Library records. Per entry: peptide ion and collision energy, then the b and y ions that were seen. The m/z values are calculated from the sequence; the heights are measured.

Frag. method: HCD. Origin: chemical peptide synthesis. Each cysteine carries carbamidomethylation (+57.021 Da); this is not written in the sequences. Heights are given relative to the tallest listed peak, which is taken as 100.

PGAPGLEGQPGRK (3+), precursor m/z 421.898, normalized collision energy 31
147.113 10 y(1)
155.081 28 b(2)
226.119 23 b(3)
229.148 22 y(4) 2+
321.688 5 y(6) 2+
323.171 4 b(4)
360.235 5 y(3)
380.193 36 b(5)
386.209 5 y(7) 2+
457.288 100 y(4)
471.262 8 y(9) 2+
493.277 37 b(6)
519.788 52 y(10) 2+
555.307 7 y(11) 2+
583.817 11 y(12) 2+
585.347 6 y(5)
622.320 10 b(7)
642.368 29 y(6)
679.341 4 b(8)
771.411 11 y(7)
941.516 6 y(9)
1038.569 2 y(10)

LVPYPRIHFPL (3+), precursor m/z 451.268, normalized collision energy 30
132.102 1 y(1)
213.160 26 b(2)
229.155 100 y(2)
376.223 10 y(3)
440.264 6 y(7) 2+
513.282 1 y(4)
521.795 4 y(8) 2+
570.322 22 y(9) 2+
570.329 22 b(5)
626.366 1 y(5)
879.520 36 y(7)
1042.583 4 y(8)

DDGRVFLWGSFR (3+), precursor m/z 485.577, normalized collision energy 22
175.119 3 y(1)
231.061 5 b(2)
233.624 2 y(4) 2+
272.130 1 b(5) 2+
322.187 2 y(2)
326.664 34 y(5) 2+
345.664 9 b(6) 2+
383.206 6 y(6) 2+
402.206 14 b(7) 2+
409.219 10 y(3)
444.184 1 b(4)
456.740 1 y(7) 2+
466.241 100 y(4)
495.246 14 b(8) 2+
523.756 3 b(9) 2+
543.252 5 b(5)
612.835 18 y(10) 2+
652.320 60 y(5)
670.349 2 y(11) 2+
690.321 34 b(6)
765.404 6 y(6)
803.405 60 b(7)
989.484 1 b(8)

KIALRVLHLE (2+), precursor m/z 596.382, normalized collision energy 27
148.060 6 y(1)
242.186 8 b(2)
261.145 23 y(2)
313.223 1 b(3)
398.203 21 y(3)
426.307 1 b(4)
466.314 76 b(8) 2+
475.793 7 y(8) 2+
511.287 3 y(4)
522.856 100 b(9) 2+
532.335 15 y(9) 2+
582.409 3 b(5)
610.356 2 y(5)
681.477 3 b(6)
794.561 18 b(7)
879.541 4 y(7)
931.620 20 b(8)
950.578 33 y(8)
1063.662 13 y(9)

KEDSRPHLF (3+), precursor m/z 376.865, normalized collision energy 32
166.086 100 y(1)
258.145 4 b(2)
279.170 31 y(2)
373.172 21 b(3)
378.711 30 y(6) 2+
416.229 6 y(3)
425.712 52 b(7) 2+
436.225 6 y(7) 2+
482.254 6 b(8) 2+
500.746 16 y(8) 2+
513.282 6 y(4)
616.305 6 b(5)
756.415 9 y(6)
850.417 9 b(7)
871.442 5 y(7)

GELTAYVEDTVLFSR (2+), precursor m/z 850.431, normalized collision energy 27
187.071 9 b(2)
262.151 11 y(2)
300.155 29 b(3)
401.203 23 b(4)
409.219 18 y(3)
472.240 16 b(5)
522.303 18 y(4)
635.304 11 b(6)
722.420 12 y(6)
837.446 30 y(7)
966.489 71 y(8)
1065.557 65 y(9)
1228.621 100 y(10)
1299.658 42 y(11)
1400.706 30 y(12)

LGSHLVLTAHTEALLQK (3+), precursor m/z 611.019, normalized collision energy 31
147.113 35 y(1)
171.113 9 b(2)
258.145 28 b(3)
275.171 19 y(2)
388.255 12 y(3)
395.204 22 b(4)
470.267 26 y(8) 2+
505.785 3 y(9) 2+
508.288 26 b(5)
515.296 13 b(10) 2+
556.309 9 y(10) 2+
565.819 14 b(11) 2+
572.377 12 y(5)
607.356 20 b(6)
612.851 12 y(11) 2+
630.341 32 b(12) 2+
662.385 22 y(12) 2+
665.859 100 b(13) 2+
701.419 21 y(6)
718.927 20 y(13) 2+
720.440 11 b(7)
722.401 46 b(14) 2+
778.943 11 b(15) 2+
787.457 3 y(14) 2+
802.467 48 y(7)
821.488 6 b(8)
830.973 7 y(15) 2+
859.483 8 y(16) 2+
892.525 20 b(9)
939.526 14 y(8)
1010.563 5 y(9)
1111.611 2 y(10)
1224.695 2 y(11)

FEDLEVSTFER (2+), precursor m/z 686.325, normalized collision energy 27
175.119 8 y(1)
277.118 64 b(2)
304.162 5 y(2)
320.158 2 y(5) 2+
392.145 100 b(3)
434.214 1 y(7) 2+
451.230 9 y(3)
490.756 1 y(8) 2+
505.229 15 b(4)
552.278 17 y(4)
612.791 1 y(10) 2+
634.272 18 b(5)
639.310 91 y(5)
733.340 6 b(6)
738.378 86 y(6)
820.372 1 b(7)
867.421 80 y(7)
921.420 1 b(8)
980.505 27 y(8)
1095.532 82 y(9)
1224.574 8 y(10)

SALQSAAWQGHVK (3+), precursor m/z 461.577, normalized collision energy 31
147.113 32 y(1)
159.076 100 b(2)
246.181 23 y(2)
272.160 30 b(3)
284.664 3 y(5) 2+
377.703 20 y(6) 2+
383.240 14 y(3)
400.219 9 b(4)
413.222 26 y(7) 2+
440.262 82 y(4)
448.741 10 y(8) 2+
487.251 6 b(5)
492.257 28 y(9) 2+
556.286 15 y(10) 2+
558.288 3 b(6)
568.320 69 y(5)
612.828 10 y(11) 2+
629.325 5 b(7)
648.346 5 y(12) 2+
754.399 84 y(6)
825.437 64 y(7)
896.474 35 y(8)
983.506 84 y(9)
1111.564 4 y(10)

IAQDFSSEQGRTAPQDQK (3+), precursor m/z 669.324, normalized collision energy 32
147.113 11 y(1)
185.128 42 b(2)
275.171 48 y(2)
313.187 12 b(3)
390.198 11 y(3)
428.214 8 b(4)
500.762 7 y(9) 2+
564.791 11 y(10) 2+
610.289 3 b(11) 2+
615.310 37 y(5)
629.313 13 y(11) 2+
672.829 38 y(12) 2+
686.347 3 y(6)
716.345 72 y(13) 2+
787.394 4 y(7)
789.879 73 y(14) 2+
847.392 100 y(15) 2+
911.422 53 y(16) 2+
946.940 59 y(17) 2+
1000.517 4 y(9)

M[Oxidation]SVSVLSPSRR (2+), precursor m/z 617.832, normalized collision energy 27
175.119 100 y(1)
235.075 52 b(2)
334.143 74 b(3)
421.175 18 b(4)
451.264 20 y(8) 2+
500.799 24 y(9) 2+
515.305 72 y(4)
520.244 14 b(5)
544.315 13 y(10) 2+
602.337 57 y(5)
715.421 50 y(6)
720.360 33 b(7)
814.489 13 y(7)
901.521 46 y(8)
1060.546 47 b(10)

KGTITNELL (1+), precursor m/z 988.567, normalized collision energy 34
132.102 4 y(1)
186.124 18 b(2)
245.186 5 y(2)
287.171 33 b(3)
400.255 84 b(4)
501.303 46 b(5)
589.319 4 y(5)
615.346 30 b(6)
744.389 100 b(7)
857.473 85 b(8)